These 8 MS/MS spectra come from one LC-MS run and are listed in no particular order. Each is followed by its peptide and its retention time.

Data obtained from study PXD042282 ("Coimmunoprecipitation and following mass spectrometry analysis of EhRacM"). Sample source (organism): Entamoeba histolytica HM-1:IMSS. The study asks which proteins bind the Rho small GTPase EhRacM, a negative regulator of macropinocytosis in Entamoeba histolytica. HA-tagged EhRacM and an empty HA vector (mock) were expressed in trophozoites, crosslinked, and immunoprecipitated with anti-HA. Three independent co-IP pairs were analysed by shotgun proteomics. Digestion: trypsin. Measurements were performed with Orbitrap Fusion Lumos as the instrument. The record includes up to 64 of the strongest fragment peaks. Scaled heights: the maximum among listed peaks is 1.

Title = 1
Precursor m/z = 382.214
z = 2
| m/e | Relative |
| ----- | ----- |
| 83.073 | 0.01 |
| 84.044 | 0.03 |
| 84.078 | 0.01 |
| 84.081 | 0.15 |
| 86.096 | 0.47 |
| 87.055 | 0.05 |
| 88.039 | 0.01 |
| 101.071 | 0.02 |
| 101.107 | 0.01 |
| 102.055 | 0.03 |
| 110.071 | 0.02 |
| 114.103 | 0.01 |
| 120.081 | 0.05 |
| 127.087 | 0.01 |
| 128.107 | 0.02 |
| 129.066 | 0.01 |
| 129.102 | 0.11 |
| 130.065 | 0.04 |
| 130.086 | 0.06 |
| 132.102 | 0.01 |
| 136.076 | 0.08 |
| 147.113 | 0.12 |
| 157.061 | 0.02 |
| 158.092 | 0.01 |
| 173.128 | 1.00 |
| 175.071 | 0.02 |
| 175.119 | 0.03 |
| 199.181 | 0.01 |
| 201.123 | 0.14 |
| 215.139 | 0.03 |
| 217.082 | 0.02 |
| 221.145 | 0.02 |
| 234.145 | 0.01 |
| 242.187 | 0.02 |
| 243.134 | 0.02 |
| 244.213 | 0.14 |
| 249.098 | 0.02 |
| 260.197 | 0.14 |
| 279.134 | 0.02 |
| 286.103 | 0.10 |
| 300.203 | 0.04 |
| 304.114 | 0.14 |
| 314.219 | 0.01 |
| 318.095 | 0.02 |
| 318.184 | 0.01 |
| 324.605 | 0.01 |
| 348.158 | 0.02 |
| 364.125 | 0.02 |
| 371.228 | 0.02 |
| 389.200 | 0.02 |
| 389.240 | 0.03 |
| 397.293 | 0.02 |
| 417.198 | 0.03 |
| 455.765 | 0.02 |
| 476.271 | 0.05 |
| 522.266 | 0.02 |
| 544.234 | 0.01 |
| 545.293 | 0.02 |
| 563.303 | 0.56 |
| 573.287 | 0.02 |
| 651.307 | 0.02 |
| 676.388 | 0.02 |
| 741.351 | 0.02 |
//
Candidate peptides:
* SLSSELK 99%
Fragment annotation: Imm-E-H2O (84.044) | Imm-K-NH3 (84.081) | Imm-L/I (86.096) | Imm-K (101.107) | Imm-E (102.055) | y1-H2O (129.102) | y1-NH3 (130.086) | y1 (147.113) | int SS-H2O (157.061) | a2 (173.128) | int SS (175.071) | b2 (201.123) | int EL-CO (215.139) | int SE (217.082) | y2-H2O (242.187) | int EL (243.134) | y2 (260.197) | int SSE-H2O (286.103) | int SSE (304.114) | y3-H2O (371.228) | y3 (389.240) | int LSSE (417.198) | y4 (476.271) | y5-H2O (545.293) | y5 (563.303) | y6 (676.388)
tR = 33.6 min

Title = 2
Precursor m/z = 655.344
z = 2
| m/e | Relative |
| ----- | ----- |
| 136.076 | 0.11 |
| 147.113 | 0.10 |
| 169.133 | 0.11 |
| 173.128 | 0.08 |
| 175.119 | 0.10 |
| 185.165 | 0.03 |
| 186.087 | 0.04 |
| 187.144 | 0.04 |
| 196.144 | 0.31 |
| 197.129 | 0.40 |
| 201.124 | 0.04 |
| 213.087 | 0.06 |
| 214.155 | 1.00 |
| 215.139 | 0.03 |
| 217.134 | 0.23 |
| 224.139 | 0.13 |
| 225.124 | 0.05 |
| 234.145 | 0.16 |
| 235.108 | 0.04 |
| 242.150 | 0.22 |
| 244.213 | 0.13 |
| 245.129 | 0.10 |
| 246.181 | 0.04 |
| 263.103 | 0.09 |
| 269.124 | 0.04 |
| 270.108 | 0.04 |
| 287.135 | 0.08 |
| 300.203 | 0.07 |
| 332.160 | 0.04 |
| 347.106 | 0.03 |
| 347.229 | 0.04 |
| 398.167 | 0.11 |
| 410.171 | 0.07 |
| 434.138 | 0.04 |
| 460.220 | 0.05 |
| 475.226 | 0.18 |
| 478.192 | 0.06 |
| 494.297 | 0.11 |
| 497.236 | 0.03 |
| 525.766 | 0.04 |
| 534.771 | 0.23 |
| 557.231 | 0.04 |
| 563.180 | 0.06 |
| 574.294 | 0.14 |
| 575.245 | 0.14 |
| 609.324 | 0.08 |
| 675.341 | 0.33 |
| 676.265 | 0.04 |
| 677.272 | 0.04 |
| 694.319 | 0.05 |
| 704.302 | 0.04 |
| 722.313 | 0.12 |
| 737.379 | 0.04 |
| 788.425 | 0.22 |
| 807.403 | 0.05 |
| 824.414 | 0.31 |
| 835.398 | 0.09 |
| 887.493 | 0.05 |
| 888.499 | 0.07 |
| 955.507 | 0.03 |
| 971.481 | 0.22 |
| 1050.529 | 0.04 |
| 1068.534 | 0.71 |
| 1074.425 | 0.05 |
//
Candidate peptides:
* QIPFSQDFISK 99%
Fragment annotation: y1 (147.113) | int IS-CO (173.128) | int IS (201.124) | a2 (214.155) | int PF-CO (217.134) | b2-H2O (224.139) | b2-NH3 (225.124) | y2 (234.145) | int FS (235.108) | b2 (242.150) | int PF (245.129) | int DF (263.103) | int PFS (332.160) | y3 (347.229) | int PFSQ (460.220) | int FSQD (478.192) | y4 (494.297) | y9-H2O 2+ (525.766) | y9 2+ (534.771) | int PFSQD (575.245) | y5 (609.324) | int PFSQDF (722.313) | y6 (737.379) | y7 (824.414) | y8 (971.481) | y9-H2O (1050.529) | y9 (1068.534)
tR = 67.0 min

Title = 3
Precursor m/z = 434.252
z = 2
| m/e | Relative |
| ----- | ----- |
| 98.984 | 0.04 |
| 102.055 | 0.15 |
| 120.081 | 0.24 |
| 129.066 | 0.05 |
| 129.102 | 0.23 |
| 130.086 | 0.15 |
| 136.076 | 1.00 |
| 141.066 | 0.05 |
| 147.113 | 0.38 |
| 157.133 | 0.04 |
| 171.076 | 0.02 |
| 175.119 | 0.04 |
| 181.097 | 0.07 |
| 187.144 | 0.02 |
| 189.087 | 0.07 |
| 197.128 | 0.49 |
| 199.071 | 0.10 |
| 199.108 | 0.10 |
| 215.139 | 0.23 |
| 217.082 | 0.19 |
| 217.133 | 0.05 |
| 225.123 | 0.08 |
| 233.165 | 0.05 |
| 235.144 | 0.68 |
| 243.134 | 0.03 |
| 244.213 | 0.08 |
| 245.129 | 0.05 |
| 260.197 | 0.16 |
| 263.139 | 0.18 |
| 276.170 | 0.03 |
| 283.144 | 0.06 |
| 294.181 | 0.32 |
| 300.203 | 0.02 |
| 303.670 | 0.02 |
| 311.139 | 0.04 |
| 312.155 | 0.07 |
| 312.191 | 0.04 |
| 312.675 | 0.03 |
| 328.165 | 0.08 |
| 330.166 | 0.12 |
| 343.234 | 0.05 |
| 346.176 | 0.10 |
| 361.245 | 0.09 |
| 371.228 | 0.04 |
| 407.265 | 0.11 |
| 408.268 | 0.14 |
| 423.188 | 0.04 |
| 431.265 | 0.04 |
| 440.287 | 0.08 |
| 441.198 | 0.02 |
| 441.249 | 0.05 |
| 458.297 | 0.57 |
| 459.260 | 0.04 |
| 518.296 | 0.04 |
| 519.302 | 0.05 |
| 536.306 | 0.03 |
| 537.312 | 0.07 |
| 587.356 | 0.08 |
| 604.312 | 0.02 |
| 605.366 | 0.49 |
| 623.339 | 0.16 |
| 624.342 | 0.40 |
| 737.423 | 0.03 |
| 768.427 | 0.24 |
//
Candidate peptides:
* VYFPTIK 99%
Fragment annotation: Imm-F (120.081) | y1-H2O (129.102) | y1-NH3 (130.086) | Imm-Y (136.076) | y1 (147.113) | int PT-H2O (181.097) | int TI-CO (187.144) | int TI-H2O (197.128) | int PT (199.108) | int TI (215.139) | a2 (235.144) | b2-H2O (245.129) | y2 (260.197) | b2 (263.139) | int YF-CO (283.144) | y5-H2O 2+ (294.181) | int YF (311.139) | int PTI (312.191) | int FPT-H2O (328.165) | y3-H2O (343.234) | int FPT (346.176) | y3 (361.245) | y4-H2O (440.287) | y4 (458.297) | int FPTI (459.260) | y5-H2O (587.356) | y5 (605.366) | y6 (768.427)
Another precursor seems to contribute: ELSELFK/2 at m/z 433.24, with b2 (243.134) | b3 (330.166) | y3 (407.265) | y4 (536.306) | y5 (623.339)
tR = 58.5 min

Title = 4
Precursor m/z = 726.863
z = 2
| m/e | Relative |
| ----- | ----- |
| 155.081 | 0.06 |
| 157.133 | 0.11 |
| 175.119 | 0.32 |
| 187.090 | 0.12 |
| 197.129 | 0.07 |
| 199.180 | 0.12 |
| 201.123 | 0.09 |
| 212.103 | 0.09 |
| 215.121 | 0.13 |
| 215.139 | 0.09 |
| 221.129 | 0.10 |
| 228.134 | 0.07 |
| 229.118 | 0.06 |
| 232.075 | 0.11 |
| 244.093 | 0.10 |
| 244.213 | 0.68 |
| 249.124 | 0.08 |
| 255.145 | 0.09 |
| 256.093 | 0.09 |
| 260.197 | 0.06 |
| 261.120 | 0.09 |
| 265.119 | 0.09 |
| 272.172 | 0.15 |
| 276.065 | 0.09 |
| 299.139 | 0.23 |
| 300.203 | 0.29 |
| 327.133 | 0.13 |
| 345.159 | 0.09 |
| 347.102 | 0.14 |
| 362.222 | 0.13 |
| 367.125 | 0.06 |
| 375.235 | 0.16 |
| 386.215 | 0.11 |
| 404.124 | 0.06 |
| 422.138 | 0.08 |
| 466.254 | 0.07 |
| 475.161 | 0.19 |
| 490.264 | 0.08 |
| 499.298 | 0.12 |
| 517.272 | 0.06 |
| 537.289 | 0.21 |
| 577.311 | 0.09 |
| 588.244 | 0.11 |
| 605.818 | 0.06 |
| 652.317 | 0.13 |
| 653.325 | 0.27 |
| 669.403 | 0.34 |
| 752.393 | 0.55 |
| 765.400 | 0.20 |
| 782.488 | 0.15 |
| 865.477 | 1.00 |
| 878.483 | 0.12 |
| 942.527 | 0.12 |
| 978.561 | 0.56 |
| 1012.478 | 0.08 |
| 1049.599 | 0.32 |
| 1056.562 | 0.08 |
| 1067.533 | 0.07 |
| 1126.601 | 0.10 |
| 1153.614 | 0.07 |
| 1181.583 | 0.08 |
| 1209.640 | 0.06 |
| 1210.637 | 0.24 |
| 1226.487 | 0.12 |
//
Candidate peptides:
* GADC(+57.02)AIIVYDVTR 99%
Fragment annotation: y1 (175.119) | b3 (244.093) | int C(+57.02)AI (345.159) | int ADC(+57.02) (347.102) | y3 (375.235) | b4 (404.124) | b5 (475.161) | y4 (490.264) | b6 (588.244) | y5 (653.325) | y6 (752.393) | y7 (865.477) | y8 (978.561) | y9 (1049.599) | y10 (1209.640)
Another precursor seems to contribute: YYFTIIDAPGHR/2 at m/z 726.87, with b2 (327.133) | y4 (466.254) | y5 (537.289) | y6 (652.317) | y7 (765.400) | y8 (878.483) | y10 (1126.601)
tR = 64.2 min

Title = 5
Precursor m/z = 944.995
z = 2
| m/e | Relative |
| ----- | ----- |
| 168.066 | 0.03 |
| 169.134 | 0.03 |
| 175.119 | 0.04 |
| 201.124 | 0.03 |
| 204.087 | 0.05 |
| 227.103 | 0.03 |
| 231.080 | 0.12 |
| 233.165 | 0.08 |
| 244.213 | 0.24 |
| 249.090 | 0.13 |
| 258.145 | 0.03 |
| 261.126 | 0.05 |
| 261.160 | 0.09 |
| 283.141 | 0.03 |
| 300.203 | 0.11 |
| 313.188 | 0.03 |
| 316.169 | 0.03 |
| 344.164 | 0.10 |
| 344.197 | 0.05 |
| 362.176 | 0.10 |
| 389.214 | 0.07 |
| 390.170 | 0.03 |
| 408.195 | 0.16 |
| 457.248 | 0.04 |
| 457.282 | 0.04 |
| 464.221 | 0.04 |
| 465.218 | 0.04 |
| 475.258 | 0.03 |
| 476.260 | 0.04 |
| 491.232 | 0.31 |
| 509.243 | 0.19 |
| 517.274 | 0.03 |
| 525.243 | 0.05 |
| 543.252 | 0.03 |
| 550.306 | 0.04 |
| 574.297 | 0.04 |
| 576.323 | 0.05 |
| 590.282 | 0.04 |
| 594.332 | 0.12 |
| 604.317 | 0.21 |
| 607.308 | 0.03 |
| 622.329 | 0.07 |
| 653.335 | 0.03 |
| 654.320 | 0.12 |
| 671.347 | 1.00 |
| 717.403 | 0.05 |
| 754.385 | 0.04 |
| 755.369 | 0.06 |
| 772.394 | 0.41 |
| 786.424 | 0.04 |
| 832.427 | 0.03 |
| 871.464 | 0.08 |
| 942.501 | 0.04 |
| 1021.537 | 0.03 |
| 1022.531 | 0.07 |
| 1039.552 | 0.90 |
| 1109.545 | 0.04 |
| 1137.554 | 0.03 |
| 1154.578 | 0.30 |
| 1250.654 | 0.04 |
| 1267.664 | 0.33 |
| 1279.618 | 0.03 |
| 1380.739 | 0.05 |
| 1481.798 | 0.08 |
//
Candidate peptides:
* FLM(+15.99)TILDPAVTPGQNQK 99%
Fragment annotation: int VT (201.124) | int M(+15.99)T-H2O (231.080) | a2 (233.165) | int M(+15.99)T (249.090) | y2-NH3 (258.145) | int LM(+15.99) (261.126) | b2 (261.160) | int PGQ (283.141) | int LM(+15.99)T-H2O (344.164) | b3-CH4SO (344.197) | int LM(+15.99)T (362.176) | y3 (389.214) | b3 (408.195) | int LM(+15.99)TI (475.258) | b4-H2O (491.232) | b4 (509.243) | y4 (517.274) | int PGQNQ (525.243) | y5 (574.297) | a5 (594.332) | b5-H2O (604.317) | b5 (622.329) | y6-NH3 (654.320) | y6 (671.347) | b6-H2O (717.403) | y7-H2O (754.385) | y7-NH3 (755.369) | y7 (772.394) | b7-H2O (832.427) | y8 (871.464) | y9 (942.501) | y10-H2O (1021.537) | y10-NH3 (1022.531) | y10 (1039.552) | y11-NH3 (1137.554) | y11 (1154.578) | y12 (1267.664) | y13 (1380.739) | y14 (1481.798)
tR = 68.3 min

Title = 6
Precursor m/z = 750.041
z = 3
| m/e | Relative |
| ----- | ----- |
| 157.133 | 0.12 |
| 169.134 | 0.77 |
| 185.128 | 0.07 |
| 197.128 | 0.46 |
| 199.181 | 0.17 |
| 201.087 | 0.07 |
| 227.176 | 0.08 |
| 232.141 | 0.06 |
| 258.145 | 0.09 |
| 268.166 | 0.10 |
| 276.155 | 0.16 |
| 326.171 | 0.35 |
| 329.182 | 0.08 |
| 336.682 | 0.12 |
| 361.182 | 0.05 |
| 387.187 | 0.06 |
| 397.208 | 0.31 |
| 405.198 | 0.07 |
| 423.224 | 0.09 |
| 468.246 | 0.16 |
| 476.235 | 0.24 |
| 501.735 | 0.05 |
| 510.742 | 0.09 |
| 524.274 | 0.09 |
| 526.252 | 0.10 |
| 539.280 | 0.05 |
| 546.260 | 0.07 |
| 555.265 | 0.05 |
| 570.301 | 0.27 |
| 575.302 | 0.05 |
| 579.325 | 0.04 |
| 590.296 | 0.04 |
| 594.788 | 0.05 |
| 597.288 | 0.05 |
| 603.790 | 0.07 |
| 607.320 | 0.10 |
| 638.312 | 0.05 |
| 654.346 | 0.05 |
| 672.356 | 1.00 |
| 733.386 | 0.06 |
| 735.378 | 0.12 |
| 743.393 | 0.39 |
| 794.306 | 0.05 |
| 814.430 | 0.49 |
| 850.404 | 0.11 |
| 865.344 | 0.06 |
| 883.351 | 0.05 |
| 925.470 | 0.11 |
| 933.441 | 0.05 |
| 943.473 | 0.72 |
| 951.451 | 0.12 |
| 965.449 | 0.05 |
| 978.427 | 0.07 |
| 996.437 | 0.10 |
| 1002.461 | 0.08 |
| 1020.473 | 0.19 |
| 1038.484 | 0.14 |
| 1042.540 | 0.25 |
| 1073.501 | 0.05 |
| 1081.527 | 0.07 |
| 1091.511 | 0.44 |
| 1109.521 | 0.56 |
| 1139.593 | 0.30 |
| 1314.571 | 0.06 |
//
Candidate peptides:
* LLDQHQDTSAPVEAAPVAEEK 99%
Fragment annotation: int PV-CO (169.134) | int PV (197.128) | a2 (199.181) | int EA (201.087) | b2 (227.176) | y2-H2O (258.145) | int APV (268.166) | y2 (276.155) | int PVE (326.171) | y6 2+ (336.682) | y3-H2O (387.187) | int APVE (397.208) | y3 (405.198) | int PVEAA (468.246) | y4 (476.235) | b9-H2O 2+ (510.742) | int PVAEE (526.252) | b10-H2O 2+ (546.260) | b10 2+ (555.265) | y11 2+ (570.301) | y5 (575.302) | a5 (579.325) | b5-NH3 (590.296) | b11-H2O 2+ (594.788) | b11 2+ (603.790) | b5 (607.320) | y6-H2O (654.346) | y6 (672.356) | b6 (735.378) | y7 (743.393) | y8 (814.430) | b7 (850.404) | y9-H2O (925.470) | b8-H2O (933.441) | y9 (943.473) | b8 (951.451) | y19-H2O 2+ (1002.461) | b9-H2O (1020.473) | b9 (1038.484) | y10 (1042.540) | a10 (1081.527) | b10-H2O (1091.511) | b10 (1109.521) | y11 (1139.593)
tR = 45.8 min

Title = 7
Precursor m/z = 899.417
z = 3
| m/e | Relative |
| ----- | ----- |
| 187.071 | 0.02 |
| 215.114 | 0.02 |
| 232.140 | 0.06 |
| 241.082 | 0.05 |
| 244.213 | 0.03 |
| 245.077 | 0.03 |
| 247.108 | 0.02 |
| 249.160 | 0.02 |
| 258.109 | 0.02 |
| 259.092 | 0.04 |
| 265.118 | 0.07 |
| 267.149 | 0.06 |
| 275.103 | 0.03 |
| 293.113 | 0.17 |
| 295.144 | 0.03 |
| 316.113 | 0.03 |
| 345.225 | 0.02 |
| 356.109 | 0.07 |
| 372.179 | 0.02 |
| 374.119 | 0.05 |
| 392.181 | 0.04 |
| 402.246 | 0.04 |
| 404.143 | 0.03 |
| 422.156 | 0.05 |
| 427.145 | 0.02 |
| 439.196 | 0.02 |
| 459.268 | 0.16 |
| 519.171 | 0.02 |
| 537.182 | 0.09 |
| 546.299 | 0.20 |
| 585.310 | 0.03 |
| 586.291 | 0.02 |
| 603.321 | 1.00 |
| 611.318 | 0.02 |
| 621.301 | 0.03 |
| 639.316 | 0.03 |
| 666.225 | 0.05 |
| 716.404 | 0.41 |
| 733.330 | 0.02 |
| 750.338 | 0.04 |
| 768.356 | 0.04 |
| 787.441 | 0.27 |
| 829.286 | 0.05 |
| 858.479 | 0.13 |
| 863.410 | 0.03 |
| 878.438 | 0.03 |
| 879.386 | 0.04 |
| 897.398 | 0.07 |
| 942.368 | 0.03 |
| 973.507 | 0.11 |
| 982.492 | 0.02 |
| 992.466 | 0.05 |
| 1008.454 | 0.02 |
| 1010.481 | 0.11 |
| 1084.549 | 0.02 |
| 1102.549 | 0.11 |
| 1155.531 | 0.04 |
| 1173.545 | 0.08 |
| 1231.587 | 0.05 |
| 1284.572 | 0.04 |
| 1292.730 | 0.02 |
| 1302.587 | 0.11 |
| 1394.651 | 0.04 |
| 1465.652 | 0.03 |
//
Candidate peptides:
* FFGSSIEELYEYEEDAALGSGGLGR 99%
Fragment annotation: int DA (187.071) | y2-NH3 (215.114) | y2 (232.140) | int EE-H2O (241.082) | int ED (245.077) | int DAA (258.109) | int EE (259.092) | int YE-CO (265.118) | a2 (267.149) | int YE-H2O (275.103) | int YE (293.113) | b2 (295.144) | int EDA (316.113) | y3 (345.225) | int EED-H2O (356.109) | int IEE (372.179) | int EED (374.119) | y4 (402.246) | int EYE-H2O (404.143) | int EYE (422.156) | b4 (439.196) | y5 (459.268) | int YEED (537.182) | y6 (546.299) | y7-H2O (585.310) | y7-NH3 (586.291) | y7 (603.321) | a6 (611.318) | b6-H2O (621.301) | b6 (639.316) | y8 (716.404) | b7 (768.356) | y9 (787.441) | y10 (858.479) | b8-H2O (879.386) | b8 (897.398) | y11 (973.507) | a9 (982.492) | b9-H2O (992.466) | b9 (1010.481) | y12 (1102.549) | b10-H2O (1155.531) | b10 (1173.545) | y13 (1231.587) | b11-H2O (1284.572) | b11 (1302.587) | y14 (1394.651) | b12 (1465.652)
tR = 87.2 min

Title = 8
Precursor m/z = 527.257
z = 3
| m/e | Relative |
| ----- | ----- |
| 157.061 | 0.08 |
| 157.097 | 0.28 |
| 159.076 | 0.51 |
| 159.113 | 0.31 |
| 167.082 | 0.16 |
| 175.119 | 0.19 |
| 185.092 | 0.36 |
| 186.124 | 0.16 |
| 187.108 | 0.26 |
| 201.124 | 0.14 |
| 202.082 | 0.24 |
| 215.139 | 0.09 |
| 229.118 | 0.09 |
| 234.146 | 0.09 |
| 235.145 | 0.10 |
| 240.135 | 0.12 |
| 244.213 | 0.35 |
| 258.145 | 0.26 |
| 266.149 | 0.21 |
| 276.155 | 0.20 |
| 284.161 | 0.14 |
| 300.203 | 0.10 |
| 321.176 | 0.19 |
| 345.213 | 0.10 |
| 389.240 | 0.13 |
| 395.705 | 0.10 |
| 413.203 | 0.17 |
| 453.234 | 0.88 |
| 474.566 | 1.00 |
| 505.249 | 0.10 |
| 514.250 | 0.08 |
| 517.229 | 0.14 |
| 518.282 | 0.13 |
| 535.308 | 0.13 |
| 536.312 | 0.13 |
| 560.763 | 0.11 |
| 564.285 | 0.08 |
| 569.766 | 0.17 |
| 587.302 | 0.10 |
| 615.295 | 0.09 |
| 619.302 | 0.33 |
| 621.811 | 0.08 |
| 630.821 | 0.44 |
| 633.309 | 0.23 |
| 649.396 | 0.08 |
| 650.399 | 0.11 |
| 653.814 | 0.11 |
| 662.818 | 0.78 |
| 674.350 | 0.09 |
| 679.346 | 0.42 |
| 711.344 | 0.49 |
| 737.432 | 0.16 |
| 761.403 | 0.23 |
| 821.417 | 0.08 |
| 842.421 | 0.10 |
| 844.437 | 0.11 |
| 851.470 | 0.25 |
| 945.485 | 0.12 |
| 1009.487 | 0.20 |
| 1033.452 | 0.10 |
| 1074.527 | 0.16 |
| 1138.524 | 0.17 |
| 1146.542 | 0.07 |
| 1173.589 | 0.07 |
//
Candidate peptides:
* SAPSVETM(+15.99)KDEIEK 99%
Fragment annotation: b2 (159.076) | y2-H2O (258.145) | int PSV-H2O (266.149) | y2 (276.155) | int PSV (284.161) | y3 (389.240) | int PSVE (413.203) | y12 3+ (474.566) | y8 2+ (505.249) | int PSVET (514.250) | y4 (518.282) | y9-H2O 2+ (560.763) | y9 2+ (569.766) | y10-CH4SO 2+ (587.302) | y5-H2O (615.295) | y10 2+ (619.302) | y11-CH4SO 2+ (630.821) | y5 (633.309) | y11-H2O 2+ (653.814) | y11 2+ (662.818) | y12-CH4SO 2+ (679.346) | y12 2+ (711.344) | y6 (761.403) | y7-CH4SO (844.437) | y8-CH4SO (945.485) | y8 (1009.487) | y9-CH4SO (1074.527) | y9 (1138.524)
tR = 32.2 min